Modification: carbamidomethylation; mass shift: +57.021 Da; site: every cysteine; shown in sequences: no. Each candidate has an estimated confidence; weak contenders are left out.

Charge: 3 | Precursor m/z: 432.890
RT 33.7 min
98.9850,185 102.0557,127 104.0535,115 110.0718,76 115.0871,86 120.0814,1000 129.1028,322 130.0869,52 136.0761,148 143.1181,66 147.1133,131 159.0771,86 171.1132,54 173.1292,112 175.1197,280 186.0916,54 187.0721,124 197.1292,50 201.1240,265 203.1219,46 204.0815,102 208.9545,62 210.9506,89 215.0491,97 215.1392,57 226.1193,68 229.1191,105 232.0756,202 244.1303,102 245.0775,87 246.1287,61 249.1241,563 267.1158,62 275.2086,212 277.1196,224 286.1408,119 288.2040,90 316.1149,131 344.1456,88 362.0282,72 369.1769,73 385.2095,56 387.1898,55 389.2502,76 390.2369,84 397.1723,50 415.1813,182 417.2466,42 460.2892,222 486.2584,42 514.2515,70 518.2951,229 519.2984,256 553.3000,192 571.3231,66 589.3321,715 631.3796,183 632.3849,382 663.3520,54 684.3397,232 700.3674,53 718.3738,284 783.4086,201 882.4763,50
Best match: VEDAVVMYDKK, very high
PTMs: none
Calculated mass: 1295.6431 Da
Cleavages seen: 9 of 10
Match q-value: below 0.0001
Protein's organism: Ectocarpus siliculosus
Stretches of unproven order: V1-E2
Peak identities:
98.9850,185(?) 102.0557,127(E immonium) 104.0535,115(M immonium) 110.0718,76(?) 115.0871,86(?) 120.0814,1000(?) 129.1028,322(y(1)-H2O) 130.0869,52(y(1)-NH3) 136.0761,148(Y immonium) 143.1181,66(?) 147.1133,131(y(1)) 159.0771,86(?) 171.1132,54(?) 173.1292,112(?) 175.1197,280(?) 186.0916,54(?) 187.0721,124(?) 197.1292,50(?) 201.1240,265(a(2)) 203.1219,46(?) 204.0815,102(?) 208.9545,62(?) 210.9506,89(?) 215.0491,97(?) 215.1392,57(?) 226.1193,68(?) 229.1191,105(b(2)) 232.0756,202(?) 244.1303,102(?) 245.0775,87(?) 246.1287,61(?) 249.1241,563(?) 267.1158,62(?) 275.2086,212(y(2)) 277.1196,224(?) 286.1408,119(int. DAV) 288.2040,90(?) 316.1149,131(int. EDA) 344.1456,88(b(3)) 362.0282,72(?) 369.1769,73(?) 385.2095,56(int. DAVV) 387.1898,55(a(4)) 389.2502,76(?) 390.2369,84(y(3)) 397.1723,50(b(4)-H2O) 415.1813,182(b(4)) 417.2466,42(?) 460.2892,222(?) 486.2584,42(a(5)) 514.2515,70(b(5)) 518.2951,229(?) 519.2984,256(?) 553.3000,192(y(4)) 571.3231,66(?) 589.3321,715(?) 631.3796,183(?) 632.3849,382(?) 663.3520,54(?) 684.3397,232(y(5)) 700.3674,53(?) 718.3738,284(?) 783.4086,201(y(6)) 882.4763,50(y(7))

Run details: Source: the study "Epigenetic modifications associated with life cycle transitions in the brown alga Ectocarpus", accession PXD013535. The sample comes from Ectocarpus siliculosus. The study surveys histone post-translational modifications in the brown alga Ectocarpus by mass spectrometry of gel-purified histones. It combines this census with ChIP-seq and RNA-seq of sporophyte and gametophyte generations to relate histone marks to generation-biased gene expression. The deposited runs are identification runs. Sample conditions: strain: Ec32; material: histones from isolated nuclei; extract: acid-extracted histones, SDS-PAGE gel band, protease digest. Enzyme used for proteolysis: trypsin. The instrument in this experiment was Q Exactive HF-X; ions were fragmented by HCD.